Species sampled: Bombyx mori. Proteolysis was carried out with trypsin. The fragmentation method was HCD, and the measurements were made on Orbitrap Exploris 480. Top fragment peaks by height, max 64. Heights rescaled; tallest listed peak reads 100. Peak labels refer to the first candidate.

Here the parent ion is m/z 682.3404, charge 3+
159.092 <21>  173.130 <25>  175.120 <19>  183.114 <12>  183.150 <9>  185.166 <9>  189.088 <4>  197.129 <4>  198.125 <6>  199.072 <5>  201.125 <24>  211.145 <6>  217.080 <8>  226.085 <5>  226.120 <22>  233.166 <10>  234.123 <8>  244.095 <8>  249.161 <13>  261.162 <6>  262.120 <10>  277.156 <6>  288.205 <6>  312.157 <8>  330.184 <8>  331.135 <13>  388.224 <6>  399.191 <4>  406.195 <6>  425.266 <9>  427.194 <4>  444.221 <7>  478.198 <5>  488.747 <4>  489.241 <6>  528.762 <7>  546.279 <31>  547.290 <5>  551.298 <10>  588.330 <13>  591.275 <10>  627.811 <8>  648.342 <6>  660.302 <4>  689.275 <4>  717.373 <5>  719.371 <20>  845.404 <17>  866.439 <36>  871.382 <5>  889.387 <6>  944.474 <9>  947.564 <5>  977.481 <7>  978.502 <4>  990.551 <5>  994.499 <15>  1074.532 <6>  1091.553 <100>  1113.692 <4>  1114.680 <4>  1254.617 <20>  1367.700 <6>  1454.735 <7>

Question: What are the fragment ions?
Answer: a2 = 173.130, y1 = 175.120, b2-H2O = 183.114, internal PQ-CO = 198.125, b2 = 201.125, internal EN-H2O = 226.085, internal PQ = 226.120, internal NF-CO = 234.123, internal EN = 244.095, internal LY-CO = 249.161, internal NF = 262.120, internal LY = 277.156, y2 = 288.205, b3-H2O = 312.157, y3 = 425.266, internal SENF = 478.198, y7-NH3++ = 489.241, y8++ = 546.279, y4 = 588.330, b5 = 591.275, y9++ = 627.811, b6-H2O = 660.302, y5 = 719.371, y6 = 866.439, y7-NH3 = 977.481, y7 = 994.499, y8-NH3 = 1074.532, y8 = 1091.553, y9 = 1254.617, y10 = 1367.700, y11 = 1454.735

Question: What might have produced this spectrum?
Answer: LSENFSLYPQFMYHLR (confidence 99%)

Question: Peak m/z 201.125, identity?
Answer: m/z 201.125 is identified as b2, representing the first 2 residues (LS), charge 1+.